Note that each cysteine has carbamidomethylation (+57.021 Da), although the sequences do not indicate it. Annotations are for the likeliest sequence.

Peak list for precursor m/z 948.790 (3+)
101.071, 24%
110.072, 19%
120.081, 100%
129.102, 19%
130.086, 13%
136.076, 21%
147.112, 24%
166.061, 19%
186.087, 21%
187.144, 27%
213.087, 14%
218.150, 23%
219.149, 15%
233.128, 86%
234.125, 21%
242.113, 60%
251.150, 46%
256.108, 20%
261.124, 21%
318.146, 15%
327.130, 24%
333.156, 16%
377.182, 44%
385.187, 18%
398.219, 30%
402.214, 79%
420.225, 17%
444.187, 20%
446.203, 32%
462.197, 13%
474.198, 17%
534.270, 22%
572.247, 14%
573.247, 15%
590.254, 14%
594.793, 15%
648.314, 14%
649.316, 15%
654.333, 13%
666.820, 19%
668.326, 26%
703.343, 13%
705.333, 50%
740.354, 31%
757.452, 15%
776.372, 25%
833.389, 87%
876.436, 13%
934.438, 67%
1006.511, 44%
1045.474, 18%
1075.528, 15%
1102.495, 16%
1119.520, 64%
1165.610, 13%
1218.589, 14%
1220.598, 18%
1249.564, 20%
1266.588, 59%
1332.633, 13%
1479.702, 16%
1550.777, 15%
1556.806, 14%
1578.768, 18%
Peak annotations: 147.112 y1 +K | 218.150 y2 +A | 420.225 y3 +W(+15.99) | 534.270 y4 +N | 648.314 y5 +N | 705.333 y6 +G | 776.372 y7 +A | 833.389 y8 +G | 934.438 y9 +T | 1119.520 y11 +GQ | 1266.588 y12 +F | 1220.598 y22++ | 242.113 b3 +SGP | 462.197 b5 +YG | 590.254 b6 +Q | 703.343 b7 +I | 1006.511 b9 +FR | 1218.589 b11 +PD | 1332.633 b12 +N | 666.820 b12++ | 1479.702 b13 +F | 740.354 b13++ | 1578.768 b14 +V | 129.102 y1-H2O | 130.086 y1-NH3 | 402.214 y3-H2O | 1045.474 y10-NH3 | 1102.495 y11-NH3 | 1249.564 y12-NH3 | 444.187 b5-H2O | 572.247 b6-H2O | 1550.777 a14 | 186.087 int(GQ) | 213.087 int(PD) | 233.128 int(PY-CO) | 261.124 int(PY) | 318.146 int(GPY) | 327.130 int(PDN) | 333.156 int(FGQ) | 446.203 int(PYGQ) | 474.198 int(PDNF) | 101.071 immonium Q | 120.081 immonium F | 136.076 immonium Y
Top hit: SGPYGQIFRPDNFVFGQTGAGNNW(+15.99)AK
Confidence in the match: 90%
Other candidates: none in contention
Elemental formula: C129H182N36O38
Backbone bonds with an ion: 20 of 25
Order taken from the database: S1-P3, F8-R9, P10-D11, G16-Q17

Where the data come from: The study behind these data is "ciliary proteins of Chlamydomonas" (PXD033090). Species: Chlamydomonas reinhardtii. Sample conditions: strain: 21gr (CC-1690, mt+); genotype: wild type; material: cilia. The digesting enzyme was trypsin. Instrument: Q Exactive HF; fragmentation: HCD.